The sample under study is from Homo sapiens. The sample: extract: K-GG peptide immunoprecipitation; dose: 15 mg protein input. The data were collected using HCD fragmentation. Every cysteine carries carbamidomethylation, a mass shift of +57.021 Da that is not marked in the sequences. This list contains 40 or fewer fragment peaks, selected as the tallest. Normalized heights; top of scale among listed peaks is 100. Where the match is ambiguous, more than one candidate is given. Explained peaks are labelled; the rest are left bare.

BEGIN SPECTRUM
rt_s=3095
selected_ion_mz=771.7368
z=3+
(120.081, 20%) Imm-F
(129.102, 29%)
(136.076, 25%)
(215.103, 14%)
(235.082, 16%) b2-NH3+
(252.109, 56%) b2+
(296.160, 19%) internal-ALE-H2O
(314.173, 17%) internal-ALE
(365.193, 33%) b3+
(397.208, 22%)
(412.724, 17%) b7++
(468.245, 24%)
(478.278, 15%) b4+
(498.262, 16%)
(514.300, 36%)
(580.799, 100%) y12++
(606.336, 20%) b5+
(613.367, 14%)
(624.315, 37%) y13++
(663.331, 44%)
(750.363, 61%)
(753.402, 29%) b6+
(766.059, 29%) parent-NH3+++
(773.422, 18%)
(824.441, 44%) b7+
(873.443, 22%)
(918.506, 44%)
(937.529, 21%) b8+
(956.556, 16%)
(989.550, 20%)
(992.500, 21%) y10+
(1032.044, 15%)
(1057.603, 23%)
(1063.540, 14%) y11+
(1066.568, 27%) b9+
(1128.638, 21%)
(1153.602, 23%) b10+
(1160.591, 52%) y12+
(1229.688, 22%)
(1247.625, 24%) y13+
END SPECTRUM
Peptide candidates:
* NHLLQFALESPAKSPASSSSKN [99%]
Modified residues: none | Intensity explained: 57% | Source protein: E3 ubiquitin-protein ligase RAD18 (RAD18, Q9NS91) | Protein positions: 90-111 | Taxon: Homo sapiens | Observed mass: 2312.189 Da | Stretches of unproven order: N1-H2, K13-N22